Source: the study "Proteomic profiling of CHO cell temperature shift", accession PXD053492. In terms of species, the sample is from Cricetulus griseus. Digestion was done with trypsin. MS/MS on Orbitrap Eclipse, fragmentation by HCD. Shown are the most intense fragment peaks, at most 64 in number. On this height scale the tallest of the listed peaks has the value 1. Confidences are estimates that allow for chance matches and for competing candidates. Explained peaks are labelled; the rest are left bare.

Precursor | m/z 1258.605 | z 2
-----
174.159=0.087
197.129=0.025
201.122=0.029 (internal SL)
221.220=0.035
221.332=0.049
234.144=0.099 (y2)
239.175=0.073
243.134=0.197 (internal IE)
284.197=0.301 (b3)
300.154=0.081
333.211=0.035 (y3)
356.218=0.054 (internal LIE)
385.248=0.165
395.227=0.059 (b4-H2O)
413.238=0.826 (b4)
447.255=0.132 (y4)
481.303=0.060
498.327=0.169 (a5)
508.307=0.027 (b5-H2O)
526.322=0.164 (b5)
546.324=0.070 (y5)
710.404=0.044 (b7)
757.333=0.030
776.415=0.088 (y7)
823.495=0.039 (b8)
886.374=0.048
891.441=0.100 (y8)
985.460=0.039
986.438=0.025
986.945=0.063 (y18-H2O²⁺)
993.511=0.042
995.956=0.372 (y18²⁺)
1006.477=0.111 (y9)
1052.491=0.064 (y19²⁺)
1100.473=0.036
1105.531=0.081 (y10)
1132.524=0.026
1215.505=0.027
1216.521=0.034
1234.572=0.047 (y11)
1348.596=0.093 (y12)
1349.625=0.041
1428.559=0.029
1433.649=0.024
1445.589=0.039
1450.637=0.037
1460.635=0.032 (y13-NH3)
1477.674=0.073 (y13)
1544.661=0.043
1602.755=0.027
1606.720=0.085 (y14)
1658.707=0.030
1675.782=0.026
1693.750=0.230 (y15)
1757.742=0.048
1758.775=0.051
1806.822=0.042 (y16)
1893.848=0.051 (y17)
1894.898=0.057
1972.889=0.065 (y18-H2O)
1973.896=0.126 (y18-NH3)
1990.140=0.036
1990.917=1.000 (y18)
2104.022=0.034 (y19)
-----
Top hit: GLIEIPSLSEENEVDDTEVNVSK 0.99
Formula: C106H174N26O44 | Calculated monoisotopic mass: 2515.2177 Da | Matched intensity: 79% | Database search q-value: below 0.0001 | Precursor neutral mass: 2515.195 Da